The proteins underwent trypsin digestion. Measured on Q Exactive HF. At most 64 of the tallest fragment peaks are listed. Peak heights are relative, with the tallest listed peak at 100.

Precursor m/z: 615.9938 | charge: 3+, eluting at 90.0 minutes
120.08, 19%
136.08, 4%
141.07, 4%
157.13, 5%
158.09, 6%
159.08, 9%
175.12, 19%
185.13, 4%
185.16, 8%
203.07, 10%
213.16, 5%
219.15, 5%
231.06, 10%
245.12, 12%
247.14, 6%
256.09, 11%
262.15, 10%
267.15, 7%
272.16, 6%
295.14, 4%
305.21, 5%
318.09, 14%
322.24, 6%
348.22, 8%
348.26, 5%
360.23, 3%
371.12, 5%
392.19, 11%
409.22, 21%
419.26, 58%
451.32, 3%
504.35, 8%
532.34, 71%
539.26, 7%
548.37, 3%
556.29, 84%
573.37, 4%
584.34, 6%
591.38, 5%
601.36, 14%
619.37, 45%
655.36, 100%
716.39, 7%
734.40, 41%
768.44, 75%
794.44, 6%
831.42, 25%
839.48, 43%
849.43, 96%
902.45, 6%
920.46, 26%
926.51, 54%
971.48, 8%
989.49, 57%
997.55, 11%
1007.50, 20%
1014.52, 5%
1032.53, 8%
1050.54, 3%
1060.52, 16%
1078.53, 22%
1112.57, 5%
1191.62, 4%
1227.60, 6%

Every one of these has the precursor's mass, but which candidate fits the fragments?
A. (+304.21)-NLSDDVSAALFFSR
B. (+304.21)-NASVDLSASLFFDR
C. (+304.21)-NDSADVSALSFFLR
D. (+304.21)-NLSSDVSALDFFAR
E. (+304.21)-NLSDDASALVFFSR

The answer is E.

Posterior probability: 99%
Labelled peaks: 120.08 is imm F; 141.07 is int. AS-H2O; 157.13 is int. AL-CO; 158.09 is y1-NH3; 159.08 is int. AS; 175.12 is y1; 185.13 is int. AL; 185.16 is int. LV-CO; 203.07 is int. SD; 213.16 is int. LV; 219.15 is int. VF-CO; 231.06 is int. DD; 245.12 is y2-NH3; 247.14 is int. VF; 262.15 is y2; 267.15 is int. FF-CO; 272.16 is int. SAL; 295.14 is int. FF; 305.21 is whole tag; 318.09 is int. SDD; 360.23 is int. LVF; 392.19 is y3-NH3; 409.22 is y3; 419.26 is b1; 504.35 is a2; 532.34 is b2; 539.26 is y4-NH3; 556.29 is y4; 591.38 is a3; 601.36 is b3-H2O; 619.37 is b3; 655.36 is y5; 716.39 is b4-H2O; 734.40 is b4; 768.44 is y6; 831.42 is b5-H2O; 839.48 is y7; 849.43 is b5; 902.45 is b6-H2O; 920.46 is b6; 926.51 is y8; 989.49 is b7-H2O; 997.55 is y9; 1007.50 is b7; 1050.54 is a8; 1060.52 is b8-H2O; 1078.53 is b8; 1112.57 is y10; 1191.62 is b9; 1227.60 is y11